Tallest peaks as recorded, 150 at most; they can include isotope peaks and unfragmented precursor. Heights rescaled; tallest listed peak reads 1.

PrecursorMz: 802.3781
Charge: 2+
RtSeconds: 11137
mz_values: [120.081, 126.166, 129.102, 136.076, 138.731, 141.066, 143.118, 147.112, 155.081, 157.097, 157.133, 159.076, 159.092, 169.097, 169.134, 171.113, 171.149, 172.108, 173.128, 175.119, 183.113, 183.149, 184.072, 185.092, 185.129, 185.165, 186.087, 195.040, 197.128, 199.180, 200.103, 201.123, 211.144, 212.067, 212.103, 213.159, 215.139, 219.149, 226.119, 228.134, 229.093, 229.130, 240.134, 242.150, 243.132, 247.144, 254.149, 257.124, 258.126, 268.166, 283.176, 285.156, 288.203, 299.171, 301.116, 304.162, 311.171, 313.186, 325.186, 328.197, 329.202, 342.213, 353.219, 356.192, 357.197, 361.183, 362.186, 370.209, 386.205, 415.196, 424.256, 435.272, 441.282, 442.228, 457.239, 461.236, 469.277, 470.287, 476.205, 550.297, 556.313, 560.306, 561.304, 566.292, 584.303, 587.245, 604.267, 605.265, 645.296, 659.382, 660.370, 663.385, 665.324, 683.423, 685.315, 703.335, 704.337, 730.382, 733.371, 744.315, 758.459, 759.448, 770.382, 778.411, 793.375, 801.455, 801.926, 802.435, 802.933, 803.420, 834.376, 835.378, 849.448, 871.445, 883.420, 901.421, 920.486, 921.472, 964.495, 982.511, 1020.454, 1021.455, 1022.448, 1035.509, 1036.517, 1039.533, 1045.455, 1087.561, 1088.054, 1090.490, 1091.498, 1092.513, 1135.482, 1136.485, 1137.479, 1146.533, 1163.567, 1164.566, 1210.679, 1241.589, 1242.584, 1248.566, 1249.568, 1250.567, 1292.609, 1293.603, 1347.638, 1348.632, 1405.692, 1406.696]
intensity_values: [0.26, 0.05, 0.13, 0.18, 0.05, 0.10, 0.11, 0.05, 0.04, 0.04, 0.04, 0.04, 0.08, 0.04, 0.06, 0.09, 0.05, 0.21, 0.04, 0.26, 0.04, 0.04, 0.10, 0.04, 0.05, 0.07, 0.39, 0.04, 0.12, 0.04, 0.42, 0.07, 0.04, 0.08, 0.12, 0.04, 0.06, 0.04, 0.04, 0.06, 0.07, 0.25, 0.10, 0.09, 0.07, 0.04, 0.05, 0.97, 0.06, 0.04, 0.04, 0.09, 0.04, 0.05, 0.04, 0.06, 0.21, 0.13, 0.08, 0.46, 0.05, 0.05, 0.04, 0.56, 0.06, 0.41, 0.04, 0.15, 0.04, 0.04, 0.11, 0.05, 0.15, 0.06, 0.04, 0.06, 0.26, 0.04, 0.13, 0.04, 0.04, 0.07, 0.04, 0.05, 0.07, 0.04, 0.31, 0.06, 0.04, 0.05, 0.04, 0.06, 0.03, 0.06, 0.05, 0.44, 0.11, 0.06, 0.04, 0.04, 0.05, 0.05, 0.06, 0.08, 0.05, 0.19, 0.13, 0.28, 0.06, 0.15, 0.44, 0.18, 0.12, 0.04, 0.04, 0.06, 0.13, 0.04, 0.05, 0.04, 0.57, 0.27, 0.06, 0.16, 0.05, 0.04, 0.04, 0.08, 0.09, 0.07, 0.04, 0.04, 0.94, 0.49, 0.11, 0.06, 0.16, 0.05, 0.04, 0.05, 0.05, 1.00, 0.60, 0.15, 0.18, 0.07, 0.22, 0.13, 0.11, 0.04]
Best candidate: GGAAVLDWMVQDGER [almost certain, 99%]
Modifications: none
Chemical formula: C68H106N20O23S
Backbone bonds with an ion: 12 of 14
Residues the ladder does not order: G1-A3
Peak annotations:
m/z 175.119: y1+
m/z 304.162: y2+
m/z 361.183: y3+
m/z 476.205: y4+
m/z 604.267: y5+
m/z 703.335: y6+
m/z 834.376: y7+
m/z 1020.454: y8+
m/z 1135.482: y9+
m/z 1248.566: y10+
m/z 1347.638: y11+
m/z 186.087: b3+
m/z 257.124: b4+
m/z 356.192: b5+
m/z 469.277: b6+
m/z 584.303: b7+
m/z 770.382: b8+
m/z 901.421: b9+
m/z 587.245: y5-NH3+
m/z 566.292: b7-H2O+
m/z 883.420: b9-H2O+
m/z 229.130: a4+
m/z 328.197: a5+
m/z 441.282: a6+
m/z 793.375: p-H2O++
m/z 143.118: internal-AV-CO
m/z 171.113: internal-AV
m/z 185.165: internal-VL-CO
m/z 200.103: internal-GAA
m/z 213.159: internal-VL
m/z 228.134: internal-VQ
m/z 242.150: internal-AAV
m/z 299.171: internal-GAAV
m/z 301.116: internal-QDG
m/z 415.196: internal-LDW
m/z 159.092: W immonium
m/z 258.126: b4+ isotope
m/z 329.202: a5+ isotope
m/z 357.197: b5+ isotope
m/z 362.186: y3+ isotope
m/z 605.265: y5+ isotope
m/z 704.337: y6+ isotope
m/z 835.378: y7+ isotope
m/z 1021.455: y8+ isotope
m/z 1136.485: y9+ isotope
m/z 1137.479: y9+ 2nd isotope
m/z 1249.568: y10+ isotope
m/z 1250.567: y10+ 2nd isotope
m/z 1348.632: y11+ isotope

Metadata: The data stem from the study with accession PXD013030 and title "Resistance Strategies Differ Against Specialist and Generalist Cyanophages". Proteins were digested with trypsin. The peptide ions were fragmented by HCD; the mass spectrometer was Q Exactive.